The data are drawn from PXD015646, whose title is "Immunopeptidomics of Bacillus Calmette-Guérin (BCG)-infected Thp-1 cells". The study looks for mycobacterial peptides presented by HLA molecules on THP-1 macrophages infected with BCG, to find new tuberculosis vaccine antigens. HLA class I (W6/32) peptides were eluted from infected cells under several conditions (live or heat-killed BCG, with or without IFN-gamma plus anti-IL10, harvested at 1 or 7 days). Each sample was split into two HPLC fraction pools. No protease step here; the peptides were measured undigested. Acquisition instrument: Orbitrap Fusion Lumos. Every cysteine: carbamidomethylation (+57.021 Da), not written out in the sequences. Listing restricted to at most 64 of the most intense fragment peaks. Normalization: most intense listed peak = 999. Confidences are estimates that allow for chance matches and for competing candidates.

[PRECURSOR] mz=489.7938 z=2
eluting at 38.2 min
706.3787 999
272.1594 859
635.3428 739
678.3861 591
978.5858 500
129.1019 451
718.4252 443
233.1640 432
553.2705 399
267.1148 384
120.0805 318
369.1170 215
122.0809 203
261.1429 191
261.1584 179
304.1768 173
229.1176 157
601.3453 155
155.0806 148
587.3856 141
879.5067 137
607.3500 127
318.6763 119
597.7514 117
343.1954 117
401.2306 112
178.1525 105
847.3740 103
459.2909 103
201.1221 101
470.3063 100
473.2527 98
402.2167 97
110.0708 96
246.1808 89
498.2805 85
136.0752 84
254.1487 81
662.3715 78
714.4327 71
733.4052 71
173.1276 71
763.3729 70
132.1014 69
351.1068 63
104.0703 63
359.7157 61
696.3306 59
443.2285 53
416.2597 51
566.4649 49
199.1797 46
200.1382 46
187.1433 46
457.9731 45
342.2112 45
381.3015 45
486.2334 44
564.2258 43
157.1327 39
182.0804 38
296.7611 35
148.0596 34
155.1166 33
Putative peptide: FLMKAAAKV 99%
PTMs: none; Elemental formula: C46H79N11O10S; Intensity explained: 18%; Bonds covered: 6 of 8; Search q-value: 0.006; Observed mass: 977.573 Da
Assigned peaks: imm(F) = 120.08, a2+ = 233.16, y2+ = 246.18, b2+ = 261.16, y7++ = 359.72, y8++ = 416.26, y5+ = 459.29, y6+ = 587.39, b6+ = 662.37, y7+ = 718.43, b7+ = 733.41